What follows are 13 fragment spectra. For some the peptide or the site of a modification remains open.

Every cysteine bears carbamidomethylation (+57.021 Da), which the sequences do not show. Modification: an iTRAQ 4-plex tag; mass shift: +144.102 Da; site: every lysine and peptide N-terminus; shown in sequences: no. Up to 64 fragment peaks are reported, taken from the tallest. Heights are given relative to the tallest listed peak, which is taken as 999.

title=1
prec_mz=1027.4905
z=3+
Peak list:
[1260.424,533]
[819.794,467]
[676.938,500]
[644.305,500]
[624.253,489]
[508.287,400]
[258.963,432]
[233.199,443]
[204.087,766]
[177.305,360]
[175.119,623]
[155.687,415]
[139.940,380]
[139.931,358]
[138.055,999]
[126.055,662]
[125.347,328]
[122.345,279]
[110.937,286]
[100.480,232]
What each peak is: nothing assigned
Potential peptides: unassigned

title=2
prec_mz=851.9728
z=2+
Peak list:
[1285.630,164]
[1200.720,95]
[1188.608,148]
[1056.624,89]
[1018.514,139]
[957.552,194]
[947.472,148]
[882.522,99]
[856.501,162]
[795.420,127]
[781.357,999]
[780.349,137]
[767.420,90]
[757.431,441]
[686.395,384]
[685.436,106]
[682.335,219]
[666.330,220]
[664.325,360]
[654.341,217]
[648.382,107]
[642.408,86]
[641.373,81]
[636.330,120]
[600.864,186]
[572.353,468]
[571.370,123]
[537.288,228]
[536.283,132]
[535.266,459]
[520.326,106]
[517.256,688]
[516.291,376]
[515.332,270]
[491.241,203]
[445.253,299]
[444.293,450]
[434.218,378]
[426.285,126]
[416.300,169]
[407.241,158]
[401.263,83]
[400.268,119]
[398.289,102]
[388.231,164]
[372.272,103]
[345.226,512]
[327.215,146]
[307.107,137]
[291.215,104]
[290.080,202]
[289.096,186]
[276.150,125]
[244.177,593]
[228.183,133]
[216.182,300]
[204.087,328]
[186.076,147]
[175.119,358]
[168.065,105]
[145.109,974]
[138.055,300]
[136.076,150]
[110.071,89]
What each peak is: nothing assigned
Potential peptides: not identified

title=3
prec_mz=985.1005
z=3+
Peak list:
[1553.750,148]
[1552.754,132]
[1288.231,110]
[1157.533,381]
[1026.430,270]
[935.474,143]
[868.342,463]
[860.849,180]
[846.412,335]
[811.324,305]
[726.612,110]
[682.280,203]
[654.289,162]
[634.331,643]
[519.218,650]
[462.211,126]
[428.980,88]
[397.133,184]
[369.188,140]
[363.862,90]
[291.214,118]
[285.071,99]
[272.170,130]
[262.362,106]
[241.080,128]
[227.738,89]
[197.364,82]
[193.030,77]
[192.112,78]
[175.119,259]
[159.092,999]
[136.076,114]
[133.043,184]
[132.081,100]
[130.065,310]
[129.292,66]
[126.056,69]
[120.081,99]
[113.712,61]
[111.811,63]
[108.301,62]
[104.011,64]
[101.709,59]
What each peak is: nothing assigned
Potential peptides: no peptide assigned

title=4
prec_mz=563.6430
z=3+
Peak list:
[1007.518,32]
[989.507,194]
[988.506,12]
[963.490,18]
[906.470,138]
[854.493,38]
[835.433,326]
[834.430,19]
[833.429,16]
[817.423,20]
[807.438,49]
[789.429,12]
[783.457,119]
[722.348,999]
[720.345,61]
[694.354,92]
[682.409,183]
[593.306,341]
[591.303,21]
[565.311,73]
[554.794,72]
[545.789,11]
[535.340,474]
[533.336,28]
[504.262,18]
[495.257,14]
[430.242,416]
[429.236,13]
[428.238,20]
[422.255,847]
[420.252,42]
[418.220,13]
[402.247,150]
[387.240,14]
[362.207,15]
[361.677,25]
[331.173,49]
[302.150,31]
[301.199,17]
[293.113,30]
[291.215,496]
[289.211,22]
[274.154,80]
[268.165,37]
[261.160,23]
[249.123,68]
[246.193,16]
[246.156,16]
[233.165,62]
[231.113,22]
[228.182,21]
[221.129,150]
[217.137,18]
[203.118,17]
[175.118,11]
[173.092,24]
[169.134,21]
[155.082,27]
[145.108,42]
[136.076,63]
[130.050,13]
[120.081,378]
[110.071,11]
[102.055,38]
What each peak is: nothing assigned
Potential peptides: not identified

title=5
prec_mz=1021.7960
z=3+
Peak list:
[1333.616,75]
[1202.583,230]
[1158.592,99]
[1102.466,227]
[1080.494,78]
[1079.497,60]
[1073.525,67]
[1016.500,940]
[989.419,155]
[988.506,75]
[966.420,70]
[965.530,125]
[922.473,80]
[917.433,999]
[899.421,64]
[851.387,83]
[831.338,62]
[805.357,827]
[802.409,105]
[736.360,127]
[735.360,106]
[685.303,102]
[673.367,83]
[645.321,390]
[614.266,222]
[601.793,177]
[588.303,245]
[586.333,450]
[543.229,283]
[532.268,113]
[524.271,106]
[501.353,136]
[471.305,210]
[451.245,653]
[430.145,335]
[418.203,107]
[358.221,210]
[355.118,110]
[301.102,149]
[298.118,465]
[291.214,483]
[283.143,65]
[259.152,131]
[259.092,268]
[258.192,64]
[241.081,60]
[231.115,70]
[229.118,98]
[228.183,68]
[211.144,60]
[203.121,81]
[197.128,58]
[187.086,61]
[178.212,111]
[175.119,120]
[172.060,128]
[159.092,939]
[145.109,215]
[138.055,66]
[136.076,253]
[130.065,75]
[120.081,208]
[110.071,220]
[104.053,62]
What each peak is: nothing assigned
Potential peptides: no reliable match

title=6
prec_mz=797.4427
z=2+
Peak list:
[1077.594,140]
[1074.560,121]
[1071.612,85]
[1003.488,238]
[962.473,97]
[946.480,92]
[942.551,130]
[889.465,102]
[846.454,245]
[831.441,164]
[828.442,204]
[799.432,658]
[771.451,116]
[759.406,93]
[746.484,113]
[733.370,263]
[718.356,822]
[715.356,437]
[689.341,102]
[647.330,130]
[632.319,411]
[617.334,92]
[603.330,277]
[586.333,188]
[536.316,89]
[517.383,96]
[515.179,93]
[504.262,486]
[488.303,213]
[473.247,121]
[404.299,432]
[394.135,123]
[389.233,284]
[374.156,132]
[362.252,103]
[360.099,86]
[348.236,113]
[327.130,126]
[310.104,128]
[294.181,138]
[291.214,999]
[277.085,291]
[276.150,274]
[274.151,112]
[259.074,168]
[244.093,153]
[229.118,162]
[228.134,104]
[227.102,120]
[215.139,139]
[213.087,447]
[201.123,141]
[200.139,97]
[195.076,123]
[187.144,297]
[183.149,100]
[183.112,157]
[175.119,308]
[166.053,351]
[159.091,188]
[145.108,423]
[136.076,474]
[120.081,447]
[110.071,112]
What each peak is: nothing assigned
Potential peptides: unknown

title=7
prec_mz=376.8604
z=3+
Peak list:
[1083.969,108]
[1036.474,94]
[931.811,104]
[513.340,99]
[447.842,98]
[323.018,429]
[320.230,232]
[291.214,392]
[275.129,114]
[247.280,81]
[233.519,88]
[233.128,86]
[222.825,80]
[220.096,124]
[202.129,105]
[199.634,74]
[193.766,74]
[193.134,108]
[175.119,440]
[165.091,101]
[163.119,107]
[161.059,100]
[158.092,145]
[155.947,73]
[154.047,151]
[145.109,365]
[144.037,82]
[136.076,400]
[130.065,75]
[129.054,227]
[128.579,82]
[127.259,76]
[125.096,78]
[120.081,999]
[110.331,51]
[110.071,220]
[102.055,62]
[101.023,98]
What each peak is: nothing assigned
Potential peptides: no peptide assigned

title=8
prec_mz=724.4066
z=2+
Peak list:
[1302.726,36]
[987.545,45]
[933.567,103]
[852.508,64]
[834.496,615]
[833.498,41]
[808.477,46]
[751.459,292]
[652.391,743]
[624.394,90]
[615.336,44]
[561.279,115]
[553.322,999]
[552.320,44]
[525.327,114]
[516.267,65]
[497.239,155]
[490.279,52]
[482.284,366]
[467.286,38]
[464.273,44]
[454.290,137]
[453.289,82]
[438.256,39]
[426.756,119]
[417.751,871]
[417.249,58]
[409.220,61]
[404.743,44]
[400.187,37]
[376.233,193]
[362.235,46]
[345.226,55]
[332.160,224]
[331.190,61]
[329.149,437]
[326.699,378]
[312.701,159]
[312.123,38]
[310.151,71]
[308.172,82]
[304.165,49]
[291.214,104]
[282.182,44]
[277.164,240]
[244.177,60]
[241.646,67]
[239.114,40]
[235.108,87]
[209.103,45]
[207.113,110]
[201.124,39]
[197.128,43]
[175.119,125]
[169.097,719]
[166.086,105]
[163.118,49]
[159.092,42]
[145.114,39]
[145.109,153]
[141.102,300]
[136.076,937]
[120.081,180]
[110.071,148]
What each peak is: nothing assigned
Potential peptides: no reliable match

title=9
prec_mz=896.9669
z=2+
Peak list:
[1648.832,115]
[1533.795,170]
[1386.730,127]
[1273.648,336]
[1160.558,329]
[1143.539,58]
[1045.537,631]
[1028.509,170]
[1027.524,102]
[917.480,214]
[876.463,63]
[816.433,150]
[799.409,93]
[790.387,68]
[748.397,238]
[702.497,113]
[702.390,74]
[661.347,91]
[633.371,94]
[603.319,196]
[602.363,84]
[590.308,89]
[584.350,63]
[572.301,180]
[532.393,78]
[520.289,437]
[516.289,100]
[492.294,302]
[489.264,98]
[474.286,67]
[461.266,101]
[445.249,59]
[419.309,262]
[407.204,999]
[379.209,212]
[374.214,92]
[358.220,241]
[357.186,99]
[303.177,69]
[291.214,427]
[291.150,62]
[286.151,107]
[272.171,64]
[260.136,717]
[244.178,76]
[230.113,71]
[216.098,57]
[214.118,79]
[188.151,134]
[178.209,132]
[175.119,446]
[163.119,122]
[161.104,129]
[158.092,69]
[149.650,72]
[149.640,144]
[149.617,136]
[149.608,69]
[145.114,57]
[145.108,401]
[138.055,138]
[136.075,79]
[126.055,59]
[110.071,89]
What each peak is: nothing assigned
Potential peptides: no confident match

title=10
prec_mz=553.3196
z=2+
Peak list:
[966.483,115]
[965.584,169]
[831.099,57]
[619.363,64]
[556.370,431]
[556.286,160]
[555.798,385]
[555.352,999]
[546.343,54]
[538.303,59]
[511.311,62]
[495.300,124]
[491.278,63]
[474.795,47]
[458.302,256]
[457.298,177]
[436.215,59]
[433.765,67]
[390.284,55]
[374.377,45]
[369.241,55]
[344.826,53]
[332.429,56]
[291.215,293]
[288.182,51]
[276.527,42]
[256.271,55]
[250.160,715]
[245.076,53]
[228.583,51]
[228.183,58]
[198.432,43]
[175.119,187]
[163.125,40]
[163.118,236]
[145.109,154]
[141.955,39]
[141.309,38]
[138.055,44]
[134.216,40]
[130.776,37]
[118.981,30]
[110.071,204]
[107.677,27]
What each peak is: nothing assigned
Potential peptides: no peptide assigned

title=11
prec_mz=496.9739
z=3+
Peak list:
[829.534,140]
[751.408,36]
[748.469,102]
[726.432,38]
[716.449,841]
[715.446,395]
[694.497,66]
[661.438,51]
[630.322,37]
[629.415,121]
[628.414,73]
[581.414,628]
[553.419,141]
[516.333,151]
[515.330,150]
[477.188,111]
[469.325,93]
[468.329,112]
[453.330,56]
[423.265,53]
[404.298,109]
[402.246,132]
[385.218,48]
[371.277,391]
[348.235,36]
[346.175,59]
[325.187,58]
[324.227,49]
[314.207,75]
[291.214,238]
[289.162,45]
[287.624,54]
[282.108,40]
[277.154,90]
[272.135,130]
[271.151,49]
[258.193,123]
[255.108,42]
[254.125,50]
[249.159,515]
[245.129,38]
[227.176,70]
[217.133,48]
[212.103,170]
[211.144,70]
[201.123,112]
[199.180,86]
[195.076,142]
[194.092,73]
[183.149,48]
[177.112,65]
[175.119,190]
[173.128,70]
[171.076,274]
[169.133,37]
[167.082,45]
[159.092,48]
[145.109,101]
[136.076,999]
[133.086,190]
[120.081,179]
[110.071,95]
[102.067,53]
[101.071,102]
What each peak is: nothing assigned
Potential peptides: none found

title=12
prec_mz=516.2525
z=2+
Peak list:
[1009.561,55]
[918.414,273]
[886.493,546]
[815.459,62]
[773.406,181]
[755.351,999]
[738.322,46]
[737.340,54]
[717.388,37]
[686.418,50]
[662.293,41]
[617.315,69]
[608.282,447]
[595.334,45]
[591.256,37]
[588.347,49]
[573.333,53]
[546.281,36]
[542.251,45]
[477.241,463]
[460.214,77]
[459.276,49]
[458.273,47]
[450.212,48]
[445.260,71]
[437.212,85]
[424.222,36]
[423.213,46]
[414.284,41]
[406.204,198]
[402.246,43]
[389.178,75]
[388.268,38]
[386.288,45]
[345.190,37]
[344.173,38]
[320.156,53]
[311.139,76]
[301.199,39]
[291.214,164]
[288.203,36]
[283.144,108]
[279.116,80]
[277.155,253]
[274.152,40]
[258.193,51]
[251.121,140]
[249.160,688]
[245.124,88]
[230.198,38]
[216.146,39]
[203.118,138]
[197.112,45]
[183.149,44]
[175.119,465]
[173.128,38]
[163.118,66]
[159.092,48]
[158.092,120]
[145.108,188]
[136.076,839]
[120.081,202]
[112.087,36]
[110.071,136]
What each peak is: nothing assigned
Potential peptides: no peptide assigned

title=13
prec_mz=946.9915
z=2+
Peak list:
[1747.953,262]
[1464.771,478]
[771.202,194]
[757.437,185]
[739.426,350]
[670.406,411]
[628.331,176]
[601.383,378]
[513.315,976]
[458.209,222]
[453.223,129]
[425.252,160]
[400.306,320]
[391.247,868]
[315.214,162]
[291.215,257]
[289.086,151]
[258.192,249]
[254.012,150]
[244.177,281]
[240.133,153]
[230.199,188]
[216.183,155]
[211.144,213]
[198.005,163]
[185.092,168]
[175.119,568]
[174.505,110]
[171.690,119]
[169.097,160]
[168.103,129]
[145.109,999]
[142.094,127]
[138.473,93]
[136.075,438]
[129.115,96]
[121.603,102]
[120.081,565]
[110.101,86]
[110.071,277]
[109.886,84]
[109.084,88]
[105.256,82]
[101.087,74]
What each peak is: nothing assigned
Potential peptides: no peptide assigned

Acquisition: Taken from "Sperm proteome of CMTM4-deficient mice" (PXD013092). Origin (species): Mus musculus. Pooled sperm proteins reduced with DTT, alkylated with iodoacetamide, trypsin digested overnight, iTRAQ labelled; analysed on a Q Exactive. The protein sample was treated with trypsin for digestion. MS instrument: Q Exactive.